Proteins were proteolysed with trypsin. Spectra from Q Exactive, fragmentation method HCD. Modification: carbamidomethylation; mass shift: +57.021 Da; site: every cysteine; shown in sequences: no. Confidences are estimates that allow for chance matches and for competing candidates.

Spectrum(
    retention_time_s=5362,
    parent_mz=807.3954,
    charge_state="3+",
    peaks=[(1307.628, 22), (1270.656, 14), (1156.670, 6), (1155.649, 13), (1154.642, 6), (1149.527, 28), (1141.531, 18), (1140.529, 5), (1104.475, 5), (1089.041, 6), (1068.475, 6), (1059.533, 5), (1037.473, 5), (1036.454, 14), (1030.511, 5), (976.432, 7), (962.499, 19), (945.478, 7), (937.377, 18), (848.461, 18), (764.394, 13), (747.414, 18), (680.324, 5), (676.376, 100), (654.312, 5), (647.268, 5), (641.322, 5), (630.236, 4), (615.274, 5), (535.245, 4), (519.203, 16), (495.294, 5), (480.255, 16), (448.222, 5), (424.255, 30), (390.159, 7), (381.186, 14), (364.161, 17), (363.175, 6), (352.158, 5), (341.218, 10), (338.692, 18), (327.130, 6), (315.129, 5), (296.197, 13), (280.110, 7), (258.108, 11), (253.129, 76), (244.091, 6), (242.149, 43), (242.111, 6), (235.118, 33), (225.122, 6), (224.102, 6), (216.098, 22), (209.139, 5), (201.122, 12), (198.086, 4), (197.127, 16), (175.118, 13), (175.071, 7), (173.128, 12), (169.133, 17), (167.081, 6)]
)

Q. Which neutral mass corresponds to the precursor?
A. First m/z − 1.00728, then × 3: 2419.164 Da.

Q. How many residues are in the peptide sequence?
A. 23 residues long.

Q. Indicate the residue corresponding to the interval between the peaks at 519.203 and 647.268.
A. The gap comes to 128.065. The residue that fits is glutamine (Q), residue mass 128.059.

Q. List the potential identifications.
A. SSSQEQSLEQGPSLNTAPVVQPH
Probability: 99%
Runners-up: none in contention

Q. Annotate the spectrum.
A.
676.376  y6
253.129  y2
235.118  y2-H2O
424.255  internal PVVQ
216.098  internal SQ
962.499  y9
338.692  y6^2
848.461  y8
747.414  y7
364.161  y3-NH3
169.133  internal PV-CO
480.255  y4
519.203  b5
197.127  internal PV
381.186  y3
296.197  internal PVV
173.128  internal SL-CO
201.122  internal SL
258.108  internal QE
976.432  b9
175.071  b2
390.159  b4
945.478  y9-NH3
242.111  internal GPS
363.175  y3-H2O
224.102  internal GPS-H2O
244.091  b3-H2O
1104.475  b10
315.129  internal EQG
647.268  b6
630.236  b6-NH3
198.086  internal SQ-H2O

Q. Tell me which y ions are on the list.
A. y2, y3, y4, y6, y7, y8 and y9.

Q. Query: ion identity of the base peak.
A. m/z 676.376 is identified as y6, representing the last 6 residues (PVVQPH), charge 1+.

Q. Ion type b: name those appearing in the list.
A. b2, b4, b5, b6, b9 and b10.

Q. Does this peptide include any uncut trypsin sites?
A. Zero.